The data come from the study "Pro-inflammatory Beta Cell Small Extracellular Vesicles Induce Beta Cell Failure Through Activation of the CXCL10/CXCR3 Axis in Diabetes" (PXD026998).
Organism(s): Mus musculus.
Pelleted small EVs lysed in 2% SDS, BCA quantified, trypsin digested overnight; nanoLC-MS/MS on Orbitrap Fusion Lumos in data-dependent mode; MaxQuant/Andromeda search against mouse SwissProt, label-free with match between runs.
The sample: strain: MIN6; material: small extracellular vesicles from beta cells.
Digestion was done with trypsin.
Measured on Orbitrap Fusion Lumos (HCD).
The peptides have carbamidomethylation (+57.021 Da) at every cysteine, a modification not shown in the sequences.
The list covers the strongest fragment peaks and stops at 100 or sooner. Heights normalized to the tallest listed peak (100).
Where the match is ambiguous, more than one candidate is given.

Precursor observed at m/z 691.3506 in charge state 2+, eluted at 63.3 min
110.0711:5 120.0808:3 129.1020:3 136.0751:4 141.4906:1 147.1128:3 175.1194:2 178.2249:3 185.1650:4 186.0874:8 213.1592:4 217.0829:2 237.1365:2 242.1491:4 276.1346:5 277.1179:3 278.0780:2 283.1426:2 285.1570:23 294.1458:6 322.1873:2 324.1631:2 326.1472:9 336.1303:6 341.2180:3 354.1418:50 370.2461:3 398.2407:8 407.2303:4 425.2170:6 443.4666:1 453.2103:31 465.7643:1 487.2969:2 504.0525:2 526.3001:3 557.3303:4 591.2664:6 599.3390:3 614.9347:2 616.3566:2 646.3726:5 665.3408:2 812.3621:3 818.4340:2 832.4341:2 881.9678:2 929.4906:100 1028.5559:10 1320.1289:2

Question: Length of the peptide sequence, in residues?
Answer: 12 residues in total.

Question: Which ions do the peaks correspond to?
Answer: y1 +R 175.1194 | y5 646.3726 | y7 +AD 832.4341 | y8 +P 929.4906 | y9 +V 1028.5559 | b2 +[+42.0106]-SS 217.0829 | b3 +H 354.1418 | b4 +V 453.2103 | b3-H2O 336.1303 | a3 326.1472 | a4 425.2170 | internal-HV 237.1365 | internal-INL 341.2180 | immonium H 110.0711

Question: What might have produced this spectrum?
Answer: [+42.0106]-SSHVPADMINLR (prob. 0.99)

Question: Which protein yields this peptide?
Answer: Ubiquitin-like protein 3 (Ubl3, Q9Z2M6), residues 2 to 13.

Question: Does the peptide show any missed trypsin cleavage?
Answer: Zero missed sites.

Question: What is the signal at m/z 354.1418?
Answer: You are looking at b3 at m/z 354.1418, which corresponds to the first 3 residues (SSH), charge 1+.

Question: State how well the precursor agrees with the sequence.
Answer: The theoretical value, m/z 691.3483, yields a relative error of +3.4 ppm.